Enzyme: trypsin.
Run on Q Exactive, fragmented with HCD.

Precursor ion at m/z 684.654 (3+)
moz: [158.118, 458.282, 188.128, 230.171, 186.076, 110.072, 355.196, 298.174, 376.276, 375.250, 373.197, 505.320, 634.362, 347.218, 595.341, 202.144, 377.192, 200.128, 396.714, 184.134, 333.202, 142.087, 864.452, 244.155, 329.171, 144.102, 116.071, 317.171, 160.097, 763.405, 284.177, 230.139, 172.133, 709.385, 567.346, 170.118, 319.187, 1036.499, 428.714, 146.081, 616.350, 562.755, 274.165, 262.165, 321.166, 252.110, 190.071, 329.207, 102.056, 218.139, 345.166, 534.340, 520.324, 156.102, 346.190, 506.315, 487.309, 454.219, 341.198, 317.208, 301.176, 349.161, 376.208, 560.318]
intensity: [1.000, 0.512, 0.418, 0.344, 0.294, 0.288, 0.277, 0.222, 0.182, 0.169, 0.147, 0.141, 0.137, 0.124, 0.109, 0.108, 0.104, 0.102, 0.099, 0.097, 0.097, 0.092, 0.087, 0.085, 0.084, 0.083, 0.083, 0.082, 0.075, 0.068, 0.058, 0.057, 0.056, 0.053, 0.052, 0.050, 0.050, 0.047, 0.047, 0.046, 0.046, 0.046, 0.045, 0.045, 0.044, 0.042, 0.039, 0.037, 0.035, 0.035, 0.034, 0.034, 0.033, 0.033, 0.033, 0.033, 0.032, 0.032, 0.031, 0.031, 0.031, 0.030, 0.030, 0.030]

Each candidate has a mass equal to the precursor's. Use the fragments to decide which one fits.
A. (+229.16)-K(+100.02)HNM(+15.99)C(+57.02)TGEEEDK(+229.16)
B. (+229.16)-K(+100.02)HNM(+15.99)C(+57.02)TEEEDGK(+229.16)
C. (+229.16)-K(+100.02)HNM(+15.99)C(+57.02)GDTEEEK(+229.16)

C fits best.

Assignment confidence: fairly confident
Peak labels: 376.276 -> y1, 505.320 -> y2, 634.362 -> y3, 763.405 -> y4, 864.452 -> y5, 1036.499 -> y7, 458.282 -> b1, 595.341 -> b2, 298.174 -> b2^2+, 709.385 -> b3, 355.196 -> b3^2+, 428.714 -> b4^2+, 487.309 -> y2-18, 244.155 -> y2-18^2+, 616.350 -> y3-18, 373.197 -> y4-18^2+, 346.190 -> b3-18^2+, 567.346 -> a2, 102.056 -> imm(E), 110.072 -> imm(H), 230.171 -> whole tag